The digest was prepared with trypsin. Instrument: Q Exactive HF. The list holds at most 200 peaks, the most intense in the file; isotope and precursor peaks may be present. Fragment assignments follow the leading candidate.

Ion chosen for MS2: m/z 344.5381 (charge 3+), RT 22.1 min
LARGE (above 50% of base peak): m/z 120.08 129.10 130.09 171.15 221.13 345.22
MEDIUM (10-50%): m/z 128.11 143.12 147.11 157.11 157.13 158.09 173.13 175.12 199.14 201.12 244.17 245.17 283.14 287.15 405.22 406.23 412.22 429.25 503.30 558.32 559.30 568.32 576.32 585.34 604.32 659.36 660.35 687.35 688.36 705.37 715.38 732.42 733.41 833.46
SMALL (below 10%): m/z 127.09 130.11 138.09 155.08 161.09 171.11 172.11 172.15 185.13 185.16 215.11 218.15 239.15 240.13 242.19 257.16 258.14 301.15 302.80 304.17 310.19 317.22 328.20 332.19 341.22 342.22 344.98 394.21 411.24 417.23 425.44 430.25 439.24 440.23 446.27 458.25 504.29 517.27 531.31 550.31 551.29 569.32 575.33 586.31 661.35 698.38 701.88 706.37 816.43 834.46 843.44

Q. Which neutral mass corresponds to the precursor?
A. Neutral mass = 3 × (m/z − 1.00728) = 1030.592 Da.

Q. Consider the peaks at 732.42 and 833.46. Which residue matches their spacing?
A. The residue mass of threonine (T) is 101.05, which matches the gap of 101.04.

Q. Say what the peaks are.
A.
147.11 → y1 +K
138.09 → y2++ +Q
332.19 → y3 +G
429.25 → y4 +P
585.34 → y5 +R
732.42 → y6 +F
833.46 → y7 +T
417.23 → y7++
199.14 → b2 +VV
129.10 → y1-H2O
130.09 → y1-NH3
257.16 → y2-H2O
258.14 → y2-NH3
412.22 → y4-NH3
568.32 → y5-NH3
715.38 → y6-NH3
816.43 → y7-NH3
458.25 → y8-NH3++
171.15 → a2
283.14 → int(PGQ)
405.22 → int(TFR)
439.24 → int(RPGQ)
504.29 → int(VTFR)
120.08 → imm(F)
130.11 → y1-H2O isotope
172.15 → a2 isotope
406.23 → int(TFR) isotope
569.32 → y5-NH3 isotope
834.46 → y7 isotope

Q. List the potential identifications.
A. VVTFRPGQK (almost certain, 99%)

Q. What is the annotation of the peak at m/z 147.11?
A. The signal at m/z 147.11 is annotated y1: the last residue (K), charge 1+.

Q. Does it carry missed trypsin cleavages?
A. No, none.